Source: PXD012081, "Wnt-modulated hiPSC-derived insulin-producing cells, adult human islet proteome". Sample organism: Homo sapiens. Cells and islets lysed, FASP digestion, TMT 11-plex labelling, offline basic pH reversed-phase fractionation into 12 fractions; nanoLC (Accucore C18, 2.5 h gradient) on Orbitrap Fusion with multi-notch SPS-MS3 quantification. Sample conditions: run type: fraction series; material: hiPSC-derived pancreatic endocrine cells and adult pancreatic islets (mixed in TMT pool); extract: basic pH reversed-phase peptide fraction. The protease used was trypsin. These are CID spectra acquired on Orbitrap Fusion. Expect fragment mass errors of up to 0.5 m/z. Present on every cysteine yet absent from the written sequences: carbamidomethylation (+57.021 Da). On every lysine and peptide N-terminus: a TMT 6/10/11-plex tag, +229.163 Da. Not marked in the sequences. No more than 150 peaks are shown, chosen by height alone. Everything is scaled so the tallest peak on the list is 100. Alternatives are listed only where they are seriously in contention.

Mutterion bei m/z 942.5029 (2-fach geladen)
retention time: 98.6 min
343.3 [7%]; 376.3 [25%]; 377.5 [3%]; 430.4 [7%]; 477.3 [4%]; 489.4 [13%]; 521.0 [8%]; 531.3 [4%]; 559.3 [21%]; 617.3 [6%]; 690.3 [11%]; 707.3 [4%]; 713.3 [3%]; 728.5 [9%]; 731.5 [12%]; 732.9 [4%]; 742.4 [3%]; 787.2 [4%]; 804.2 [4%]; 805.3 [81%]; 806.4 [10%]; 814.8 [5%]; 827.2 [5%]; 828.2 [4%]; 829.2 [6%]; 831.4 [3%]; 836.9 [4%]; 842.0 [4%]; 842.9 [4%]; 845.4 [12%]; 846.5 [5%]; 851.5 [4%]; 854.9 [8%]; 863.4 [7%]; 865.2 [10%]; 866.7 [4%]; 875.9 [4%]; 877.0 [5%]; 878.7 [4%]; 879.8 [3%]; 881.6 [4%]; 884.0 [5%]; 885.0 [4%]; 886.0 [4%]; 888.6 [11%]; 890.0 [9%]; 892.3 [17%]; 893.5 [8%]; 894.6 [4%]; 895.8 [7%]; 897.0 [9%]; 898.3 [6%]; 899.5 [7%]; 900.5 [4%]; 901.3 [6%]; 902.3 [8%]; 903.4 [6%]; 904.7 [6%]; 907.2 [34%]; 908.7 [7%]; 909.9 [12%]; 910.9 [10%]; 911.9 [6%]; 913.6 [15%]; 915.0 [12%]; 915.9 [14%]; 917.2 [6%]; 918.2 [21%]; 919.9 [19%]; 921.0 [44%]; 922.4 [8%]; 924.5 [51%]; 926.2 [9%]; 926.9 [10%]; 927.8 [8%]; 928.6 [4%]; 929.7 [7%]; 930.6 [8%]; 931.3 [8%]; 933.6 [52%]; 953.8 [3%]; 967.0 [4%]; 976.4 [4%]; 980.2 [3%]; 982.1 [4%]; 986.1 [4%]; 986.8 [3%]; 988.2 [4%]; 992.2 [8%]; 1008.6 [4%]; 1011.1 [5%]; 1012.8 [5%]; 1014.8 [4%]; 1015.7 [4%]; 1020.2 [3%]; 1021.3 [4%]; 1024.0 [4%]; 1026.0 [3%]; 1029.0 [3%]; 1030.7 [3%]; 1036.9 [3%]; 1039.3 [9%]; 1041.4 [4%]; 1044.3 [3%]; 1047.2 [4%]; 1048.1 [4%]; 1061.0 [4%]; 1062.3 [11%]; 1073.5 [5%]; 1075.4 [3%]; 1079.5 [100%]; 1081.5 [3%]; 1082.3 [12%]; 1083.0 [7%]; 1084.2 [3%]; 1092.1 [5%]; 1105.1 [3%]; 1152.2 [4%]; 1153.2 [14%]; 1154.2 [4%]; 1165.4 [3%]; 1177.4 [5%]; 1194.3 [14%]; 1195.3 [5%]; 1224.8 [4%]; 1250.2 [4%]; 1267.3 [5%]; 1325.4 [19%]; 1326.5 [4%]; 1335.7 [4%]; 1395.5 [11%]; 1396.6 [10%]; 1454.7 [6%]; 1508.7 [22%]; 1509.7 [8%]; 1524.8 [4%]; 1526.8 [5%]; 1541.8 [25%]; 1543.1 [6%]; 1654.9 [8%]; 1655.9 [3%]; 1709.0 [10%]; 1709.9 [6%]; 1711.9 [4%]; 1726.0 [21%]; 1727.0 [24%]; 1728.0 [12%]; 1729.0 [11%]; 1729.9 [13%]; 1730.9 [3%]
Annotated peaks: 343.3 b1, 376.3 y1, 377.5 y1+i, 430.4 b2, 489.4 y2, 559.3 b3, 617.3 y3, 690.3 b4, 731.5 y4, 805.3 b5, 806.4 b5+i, 845.4 y5, 846.5 y5+i, 892.3 b6, 893.5 b6+i, 933.6 p-18(2+), 1039.3 b7, 1079.5 y7, 1153.2 b8, 1154.2 b8+i, 1194.3 y8, 1195.3 y8+i, 1325.4 y9, 1326.5 y9+i, 1395.5 b10, 1396.6 b10+i, 1454.7 y10, 1508.7 b11, 1509.7 b11+i, 1541.8 y11
Hits:
1) LSEMDSFNNQLK: 0.99
PTMs: only the fixed ones | Formula: C76[13C]8H136N18[15N]2O26S | Theoretical neutral mass: 1882.9864 Da | Error: +2.5 ppm | Matched intensity: 39% | Bond coverage: 11 of 11 | Protein: Intersectin-2 (ITSN2, Q9NZM3) | Position in protein: 610-621 | Organism: Homo sapiens | Stretches of unproven order: none